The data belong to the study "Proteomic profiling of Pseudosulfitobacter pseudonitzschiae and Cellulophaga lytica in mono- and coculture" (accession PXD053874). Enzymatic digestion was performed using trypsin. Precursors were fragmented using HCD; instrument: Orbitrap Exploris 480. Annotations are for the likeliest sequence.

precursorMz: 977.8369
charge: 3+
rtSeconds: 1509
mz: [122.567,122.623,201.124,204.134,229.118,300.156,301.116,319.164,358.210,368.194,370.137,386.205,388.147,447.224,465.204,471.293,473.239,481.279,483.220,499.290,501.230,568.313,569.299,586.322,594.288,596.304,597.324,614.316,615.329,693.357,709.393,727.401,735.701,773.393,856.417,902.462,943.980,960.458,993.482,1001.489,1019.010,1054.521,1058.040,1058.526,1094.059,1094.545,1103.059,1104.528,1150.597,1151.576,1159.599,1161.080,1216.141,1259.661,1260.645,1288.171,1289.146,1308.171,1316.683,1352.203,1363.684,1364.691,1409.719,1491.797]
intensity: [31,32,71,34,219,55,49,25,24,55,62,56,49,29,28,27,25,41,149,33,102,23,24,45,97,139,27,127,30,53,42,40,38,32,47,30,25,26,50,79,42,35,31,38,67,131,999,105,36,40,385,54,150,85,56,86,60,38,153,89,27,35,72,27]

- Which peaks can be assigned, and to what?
  a2 = 201.124 | y2 = 204.134 | b2 = 229.118 | b3 = 300.156 | internal QDG = 301.116 | y3 = 319.164 | y4 = 447.224 | a6 = 473.239 | b6-H2O = 483.220 | b6 = 501.230 | a7 = 586.322 | y5 = 594.288 | b7-H2O = 596.304 | b7 = 614.316 | y6 = 693.357 | b8-H2O = 709.393 | b8 = 727.401 | y7 = 856.417 | y15-NH3++ = 902.462 | y8 = 993.482 | y17++ = 1019.010 | y18++ = 1054.521 | y19-H2O++ = 1094.059 | y19-NH3++ = 1094.545 | y19++ = 1103.059 | y9-NH3 = 1104.528 | y20-H2O++ = 1150.597 | y20++ = 1159.599 | b22-NH3++ = 1161.080 | y21++ = 1216.141 | y22++ = 1259.661 | y23++ = 1288.171 | y24-NH3++ = 1308.171 | y24++ = 1316.683 | y25++ = 1352.203 | y11 = 1363.684 | b25++ = 1364.691 | y26++ = 1409.719 | y12 = 1491.797

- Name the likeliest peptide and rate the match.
  1. IDAGGSILPASEETVKNKQHYVFQDGK (prob. 0.99)

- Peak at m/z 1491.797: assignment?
  m/z 1491.797, ion y12, the last 12 residues (KNKQHYVFQDGK), charge 1+.

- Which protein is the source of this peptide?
  Beta-ketoacyl-[acyl-carrier-protein] synthase III (fabH, F0RGR7, Cellulophaga lytica), residues 196 to 222.

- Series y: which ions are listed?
  y2, y3, y4, y5, y6, y7, y8, y11, y12, y17, y18, y19, y20, y21, y22, y23, y24, y25 and y26.

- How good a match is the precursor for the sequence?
  Calculated m/z: 977.8331; error: +3.9 ppm.